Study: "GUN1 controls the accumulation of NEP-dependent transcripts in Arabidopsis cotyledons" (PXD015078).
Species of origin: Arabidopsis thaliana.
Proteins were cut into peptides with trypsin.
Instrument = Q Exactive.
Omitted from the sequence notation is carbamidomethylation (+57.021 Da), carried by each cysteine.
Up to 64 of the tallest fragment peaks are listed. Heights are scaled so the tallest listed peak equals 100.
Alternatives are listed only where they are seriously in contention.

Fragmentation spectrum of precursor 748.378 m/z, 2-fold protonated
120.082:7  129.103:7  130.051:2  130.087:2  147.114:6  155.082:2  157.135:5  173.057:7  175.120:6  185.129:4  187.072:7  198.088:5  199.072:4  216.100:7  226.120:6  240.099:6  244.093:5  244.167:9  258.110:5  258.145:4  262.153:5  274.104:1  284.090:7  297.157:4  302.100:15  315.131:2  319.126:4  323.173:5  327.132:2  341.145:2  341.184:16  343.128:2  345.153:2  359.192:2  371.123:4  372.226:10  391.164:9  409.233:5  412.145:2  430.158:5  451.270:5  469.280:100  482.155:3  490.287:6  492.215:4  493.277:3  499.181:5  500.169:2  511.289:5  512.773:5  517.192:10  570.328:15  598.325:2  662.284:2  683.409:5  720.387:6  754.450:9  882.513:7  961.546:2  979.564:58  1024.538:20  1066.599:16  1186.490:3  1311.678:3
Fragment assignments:
mz,ion
469.280,y4
979.564,y10
1066.599,y11
302.100,b3
570.328,y5
517.192,b5
372.226,y3
754.450,y7
284.090,b3-H2O
173.057,b2
216.100,internal QS
882.513,y9
129.103,y1-H2O
187.072,internal GE
240.099,internal EQ-H2O
490.287,y10^2
226.120,internal PQ
147.114,y1
683.409,y6
499.181,b5-H2O
323.173,internal PPQ
198.088,internal QS-H2O
511.289,internal PGAALT
157.135,internal AL-CO
430.158,b4
451.270,y4-H2O
258.110,internal EQ
297.157,internal PGAA
258.145,y2-NH3
185.129,internal AL
412.145,b4-H2O
130.087,y1-NH3
500.169,b5-NH3
155.082,internal PG
961.546,y10-H2O
315.131,internal GEQ
274.104,a3
Interpretation: DGEQSPGAALTPPQK
Assignment confidence: 99%
Modifications: none; Calculated mass: 1494.7314 Da; Explained intensity: 73%; Bond coverage: 11 of 14; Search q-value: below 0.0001; Precursor neutral mass: 1494.741 Da; Residues the ladder does not order: D1-G2, G7-A8, P13-Q14